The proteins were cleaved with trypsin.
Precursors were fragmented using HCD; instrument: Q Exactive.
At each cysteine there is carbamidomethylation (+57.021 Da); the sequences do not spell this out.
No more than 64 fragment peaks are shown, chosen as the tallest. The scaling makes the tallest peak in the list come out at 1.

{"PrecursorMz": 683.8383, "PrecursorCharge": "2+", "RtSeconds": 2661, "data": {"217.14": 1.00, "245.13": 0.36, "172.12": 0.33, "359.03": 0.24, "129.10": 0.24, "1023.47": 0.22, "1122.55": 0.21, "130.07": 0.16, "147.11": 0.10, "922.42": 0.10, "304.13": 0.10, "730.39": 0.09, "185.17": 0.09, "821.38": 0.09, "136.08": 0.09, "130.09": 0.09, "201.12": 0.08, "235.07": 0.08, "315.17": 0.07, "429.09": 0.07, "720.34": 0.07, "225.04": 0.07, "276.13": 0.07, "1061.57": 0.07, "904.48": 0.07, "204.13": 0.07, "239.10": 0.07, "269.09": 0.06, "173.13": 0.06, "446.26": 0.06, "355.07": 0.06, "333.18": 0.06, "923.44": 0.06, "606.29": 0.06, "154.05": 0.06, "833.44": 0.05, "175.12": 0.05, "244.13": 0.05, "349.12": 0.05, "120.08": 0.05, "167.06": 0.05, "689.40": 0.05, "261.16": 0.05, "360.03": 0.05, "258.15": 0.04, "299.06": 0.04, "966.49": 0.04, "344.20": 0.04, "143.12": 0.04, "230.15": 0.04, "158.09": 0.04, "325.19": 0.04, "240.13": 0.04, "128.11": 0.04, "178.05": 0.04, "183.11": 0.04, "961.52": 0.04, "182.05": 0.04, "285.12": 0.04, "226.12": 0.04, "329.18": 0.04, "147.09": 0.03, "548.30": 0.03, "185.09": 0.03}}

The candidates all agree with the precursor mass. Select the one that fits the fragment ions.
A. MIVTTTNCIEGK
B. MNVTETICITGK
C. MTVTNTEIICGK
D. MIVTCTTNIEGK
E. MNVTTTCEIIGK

Best fit: A
Counting the matched b and y ions gives 12 for A, 2 for B, 2 for C, 9 for D and 2 for E.

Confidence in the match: 99%
Explained peaks:
y1-H2O: 129.10
y1-NH3: 130.09
y1: 147.11
int(VT-CO): 173.13
int(VT-H2O): 183.11
int(VT): 201.12
y2: 204.13
a2: 217.14
b2: 245.13
y3-H2O: 315.17
y3: 333.18
b3: 344.20
y4: 446.26
y5: 606.29
y6: 720.34
y7: 821.38
y8: 922.42
y9: 1023.47
y10: 1122.55